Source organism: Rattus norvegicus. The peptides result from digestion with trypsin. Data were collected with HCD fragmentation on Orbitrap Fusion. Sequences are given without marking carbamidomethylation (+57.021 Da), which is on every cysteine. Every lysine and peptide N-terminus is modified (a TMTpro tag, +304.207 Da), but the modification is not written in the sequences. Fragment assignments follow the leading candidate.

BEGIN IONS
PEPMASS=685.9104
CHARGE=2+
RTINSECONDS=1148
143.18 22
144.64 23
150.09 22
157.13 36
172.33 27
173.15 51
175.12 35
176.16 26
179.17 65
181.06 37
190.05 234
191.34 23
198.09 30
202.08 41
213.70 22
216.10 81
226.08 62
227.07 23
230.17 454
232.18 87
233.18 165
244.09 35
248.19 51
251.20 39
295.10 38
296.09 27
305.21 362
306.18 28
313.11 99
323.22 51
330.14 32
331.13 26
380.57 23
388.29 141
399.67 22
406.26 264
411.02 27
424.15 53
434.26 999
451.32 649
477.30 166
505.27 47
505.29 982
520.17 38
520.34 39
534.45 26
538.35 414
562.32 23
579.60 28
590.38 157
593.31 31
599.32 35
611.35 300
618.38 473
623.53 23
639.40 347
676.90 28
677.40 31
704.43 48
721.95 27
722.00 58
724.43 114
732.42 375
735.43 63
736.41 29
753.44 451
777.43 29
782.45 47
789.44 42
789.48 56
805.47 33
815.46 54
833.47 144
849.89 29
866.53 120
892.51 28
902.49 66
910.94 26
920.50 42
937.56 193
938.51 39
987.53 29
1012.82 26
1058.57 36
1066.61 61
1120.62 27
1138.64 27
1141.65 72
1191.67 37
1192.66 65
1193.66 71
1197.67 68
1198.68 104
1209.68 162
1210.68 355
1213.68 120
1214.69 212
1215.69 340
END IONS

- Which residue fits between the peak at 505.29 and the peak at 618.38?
  With a residue mass of 113.08, leucine or isoleucine (L/I) matches the gap of 113.09.

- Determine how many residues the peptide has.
  7 residues.

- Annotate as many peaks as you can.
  {"451.32": "y1", "538.35": "y2", "639.40": "y3", "753.44": "y4", "866.53": "y5", "937.56": "y6", "434.26": "b1", "505.29": "b2", "618.38": "b3", "732.42": "b4", "833.47": "b5", "920.50": "b6", "520.34": "y2-H2O", "735.43": "y4-H2O", "736.41": "y4-NH3", "815.46": "b5-H2O", "902.49": "b6-H2O", "406.26": "a1", "477.30": "a2", "590.38": "a3", "704.43": "a4", "805.47": "a5", "892.51": "a6", "676.90": "precursor-H2O^2+", "677.40": "precursor-NH3^2+", "198.09": "int. NT-H2O", "216.10": "int. NT", "305.21": "tag ion"}

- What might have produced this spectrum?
  - EAINTSK	0.98

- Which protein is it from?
  Synaptosomal-associated protein 29 (Snap29, Q9Z2P6), residues 148 to 154.

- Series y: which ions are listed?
  y1, y2, y3, y4, y5 and y6.

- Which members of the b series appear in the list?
  b1, b2, b3, b4, b5 and b6.